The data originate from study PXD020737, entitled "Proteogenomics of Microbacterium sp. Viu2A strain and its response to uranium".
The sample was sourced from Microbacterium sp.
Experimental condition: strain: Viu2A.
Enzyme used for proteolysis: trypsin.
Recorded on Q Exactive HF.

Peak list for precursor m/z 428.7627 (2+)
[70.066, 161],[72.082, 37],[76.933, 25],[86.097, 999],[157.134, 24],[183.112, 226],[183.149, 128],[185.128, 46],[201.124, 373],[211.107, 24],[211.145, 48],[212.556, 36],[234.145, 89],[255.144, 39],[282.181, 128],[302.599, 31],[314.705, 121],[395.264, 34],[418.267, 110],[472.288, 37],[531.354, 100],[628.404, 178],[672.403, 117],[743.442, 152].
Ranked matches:
1. LAPIMRR 70%
2. EVPLAISK 10%
3. anything else 20%
More than one peptide fits the precursor and some of the fragments.
Measured neutral mass: 855.511 Da
Peak annotations for the leading candidate:
imm. P: 70.066
imm. L/I: 86.097
a2: 157.134
internal PI-CO: 183.149
b2: 185.128
internal PI: 211.145
b3: 282.181
b4: 395.264
y5: 672.403
y6: 743.442